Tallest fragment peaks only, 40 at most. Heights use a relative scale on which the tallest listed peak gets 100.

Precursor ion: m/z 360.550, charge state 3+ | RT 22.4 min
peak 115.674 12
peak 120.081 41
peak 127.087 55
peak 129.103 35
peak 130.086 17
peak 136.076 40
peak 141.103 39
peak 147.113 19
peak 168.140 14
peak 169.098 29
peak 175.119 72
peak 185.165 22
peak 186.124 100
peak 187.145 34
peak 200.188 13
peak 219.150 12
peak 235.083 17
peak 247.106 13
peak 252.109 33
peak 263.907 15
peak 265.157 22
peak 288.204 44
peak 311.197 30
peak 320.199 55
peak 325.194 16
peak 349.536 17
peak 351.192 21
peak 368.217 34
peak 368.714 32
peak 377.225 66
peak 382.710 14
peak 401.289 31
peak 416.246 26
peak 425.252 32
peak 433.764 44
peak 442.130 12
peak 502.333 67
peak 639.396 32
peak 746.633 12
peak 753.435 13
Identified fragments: 175.12 = y1 +R | 288.20 = y2 +L | 401.29 = y3 +L | 502.33 = y4 +T | 639.40 = y5 +H | 320.20 = y5++ | 753.44 = y6 +N | 377.23 = y6++ | 433.76 = y7++ +I | 311.20 = y5-H2O++ | 368.22 = y6-H2O++ | 368.71 = y6-NH3++ | 425.25 = y7-NH3++ | 186.12 = a2 | 252.11 = NH internal
Best match: NVINHTLLR
Confidence: 0.99
Could also be: none
PTMs: none
Elemental formula: C47H82N16O13
Calculated mass: 1078.6247 Da
Intensity explained: 55%
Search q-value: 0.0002
Neutral mass: 1078.628 Da
Order not fixed by the main ion series: N1-V2

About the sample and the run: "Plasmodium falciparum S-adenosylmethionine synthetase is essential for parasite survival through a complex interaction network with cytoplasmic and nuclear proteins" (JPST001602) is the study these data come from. Sample details: organism: Plasmodium falciparum; strain: NF54; extract: streptavidin pull-down of biotinylated proteins; method: nanoLC-MS/MS Orbitrap Exploris 480 DDA positive mode. Protein digestion was performed with trypsin. Note that fragmentation was by HCD.